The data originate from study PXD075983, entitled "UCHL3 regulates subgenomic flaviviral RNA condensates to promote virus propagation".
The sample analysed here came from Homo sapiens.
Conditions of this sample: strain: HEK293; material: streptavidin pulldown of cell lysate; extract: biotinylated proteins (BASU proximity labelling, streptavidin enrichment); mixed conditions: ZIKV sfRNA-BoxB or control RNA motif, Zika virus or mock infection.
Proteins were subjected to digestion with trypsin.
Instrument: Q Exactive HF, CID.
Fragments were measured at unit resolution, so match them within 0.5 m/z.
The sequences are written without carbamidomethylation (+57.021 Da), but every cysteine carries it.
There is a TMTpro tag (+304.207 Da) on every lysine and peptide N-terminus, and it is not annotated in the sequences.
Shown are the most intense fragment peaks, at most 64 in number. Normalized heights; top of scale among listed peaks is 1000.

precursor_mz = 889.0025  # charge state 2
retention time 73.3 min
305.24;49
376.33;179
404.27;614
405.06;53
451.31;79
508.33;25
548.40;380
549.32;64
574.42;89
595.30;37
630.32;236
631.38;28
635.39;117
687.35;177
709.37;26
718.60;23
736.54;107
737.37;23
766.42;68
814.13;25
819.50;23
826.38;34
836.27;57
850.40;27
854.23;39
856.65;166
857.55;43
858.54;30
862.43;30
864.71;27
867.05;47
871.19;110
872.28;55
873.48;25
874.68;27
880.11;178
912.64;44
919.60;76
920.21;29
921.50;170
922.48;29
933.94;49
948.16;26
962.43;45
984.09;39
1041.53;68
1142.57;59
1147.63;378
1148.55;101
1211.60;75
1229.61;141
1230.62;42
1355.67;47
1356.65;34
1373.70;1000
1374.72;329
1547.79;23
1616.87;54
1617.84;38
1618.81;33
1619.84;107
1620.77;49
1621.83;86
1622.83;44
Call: VPEPEGQTSPK, 99%
Mass error: -0.6 ppm; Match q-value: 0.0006; Residues whose order the peaks leave open: P2-E3, P4-E5, G6-Q7
Peak assignments:
mz,ion
451.31,y1
548.40,y2
635.39,y3
736.54,y4
921.50,y6
1147.63,y8
574.42,y8^2+
1373.70,y10
687.35,y10^2+
404.27,b1
630.32,b3
856.65,b5
1041.53,b7
1142.57,b8
1229.61,b9
1355.67,y10-18
709.37,b4-18
1211.60,b9-18
376.33,a1
880.11,parent-18^2+
549.32,y2 isotope
631.38,b3 isotope
737.37,y4 isotope
857.55,b5 isotope
922.48,y6 isotope
1148.55,y8 isotope
1230.62,b9 isotope
1374.72,y10 isotope